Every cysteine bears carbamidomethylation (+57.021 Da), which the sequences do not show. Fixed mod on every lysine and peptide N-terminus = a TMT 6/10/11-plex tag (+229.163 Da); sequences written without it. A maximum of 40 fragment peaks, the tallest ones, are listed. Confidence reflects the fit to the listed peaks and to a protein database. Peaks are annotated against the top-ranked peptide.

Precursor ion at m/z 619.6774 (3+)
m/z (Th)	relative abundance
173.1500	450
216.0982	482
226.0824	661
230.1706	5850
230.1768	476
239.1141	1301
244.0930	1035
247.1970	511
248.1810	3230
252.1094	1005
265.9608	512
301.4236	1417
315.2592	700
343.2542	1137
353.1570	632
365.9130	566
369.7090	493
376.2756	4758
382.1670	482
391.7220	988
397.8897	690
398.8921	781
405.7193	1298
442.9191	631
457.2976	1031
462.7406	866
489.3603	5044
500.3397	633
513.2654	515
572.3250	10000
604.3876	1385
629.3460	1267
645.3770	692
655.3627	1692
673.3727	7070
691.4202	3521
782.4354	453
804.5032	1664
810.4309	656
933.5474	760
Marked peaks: 216.0982 is int NE-CO, 226.0824 is int NE-H2O, 230.1706 is cleaved tag, 239.1141 is int TH, 244.0930 is int NE, 252.1094 is int HN, 315.2592 is a1, 343.2542 is b1, 353.1570 is int THN, 376.2756 is y1, 405.7193 is b5^2+, 457.2976 is b2, 462.7406 is b6^2+, 489.3603 is y2, 572.3250 is b3, 604.3876 is y3, 645.3770 is a4, 655.3627 is b4-H2O, 673.3727 is b4, 691.4202 is y4, 782.4354 is a5, 804.5032 is y5, 810.4309 is b5, 933.5474 is y6
Plausible peptides:
1. LNDTHNELSDIK (confident)
Formula: C74[13C]8H135N19[15N]2O27 | Theoretical neutral mass: 1856.0045 Da | Explained intensity: 80% | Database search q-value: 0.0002 | Protein's organism: Mus musculus | Observed mass: 1856.010 Da | Order not shown by the fragments: none

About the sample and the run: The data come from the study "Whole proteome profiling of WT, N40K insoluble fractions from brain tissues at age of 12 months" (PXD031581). This one is from Mus musculus. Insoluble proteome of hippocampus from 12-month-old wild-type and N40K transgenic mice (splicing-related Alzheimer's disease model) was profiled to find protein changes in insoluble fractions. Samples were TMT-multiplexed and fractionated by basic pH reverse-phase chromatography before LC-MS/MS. Sample details: run type: fraction series; material: hippocampus; time: 12 months of age; extract: RIPA-insoluble fraction (8 M urea, 2% SDS); tmt mix: wild type and N40K transgenic; fraction: 36. The digesting enzyme was trypsin. The instrument in this experiment was Q Exactive HF; ions were fragmented by HCD.